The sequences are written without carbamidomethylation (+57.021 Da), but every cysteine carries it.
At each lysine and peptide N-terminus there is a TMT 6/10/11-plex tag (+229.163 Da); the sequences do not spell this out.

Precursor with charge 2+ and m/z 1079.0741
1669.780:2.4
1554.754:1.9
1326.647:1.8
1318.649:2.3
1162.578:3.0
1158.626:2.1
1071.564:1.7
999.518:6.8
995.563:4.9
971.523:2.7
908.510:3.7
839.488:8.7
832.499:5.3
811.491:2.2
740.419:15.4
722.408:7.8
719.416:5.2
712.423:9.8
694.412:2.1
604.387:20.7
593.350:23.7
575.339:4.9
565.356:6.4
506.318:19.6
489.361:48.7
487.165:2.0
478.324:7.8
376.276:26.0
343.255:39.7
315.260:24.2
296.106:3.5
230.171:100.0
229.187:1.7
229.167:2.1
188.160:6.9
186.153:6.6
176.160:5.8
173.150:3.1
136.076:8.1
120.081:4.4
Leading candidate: LYSFVCYYLDDLK
P(correct): 0.99
Calculated monoisotopic mass: 2156.1270 Da | Error: +3.1 ppm | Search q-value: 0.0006 | Precursor neutral mass: 2156.134 Da | Order not fixed by the main ion series: none
Identified fragments: 230.171 tag ion | 489.361 y2 | 343.255 b1 | 376.276 y1 | 315.260 a1 | 593.350 b3 | 604.387 y3 | 506.318 b2 | 740.419 b4 | 712.423 a4 | 839.488 b5 | 136.076 imm(Y) | 722.408 b4-H2O | 478.324 a2 | 999.518 b6 | 565.356 a3 | 832.499 y5 | 719.416 y4 | 575.339 b3-H2O | 995.563 y6 | 120.081 imm(F) | 1162.578 b7 | 971.523 a6 | 1318.649 y8 | 811.491 a5 | 1158.626 y7 | 487.165 int. CYY

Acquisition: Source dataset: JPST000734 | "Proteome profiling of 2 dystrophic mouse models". Sample source (organism): Mus musculus. Enzymatic digestion was performed using trypsin. Peptides were fragmented with HCD and the spectra were recorded on Q Exactive.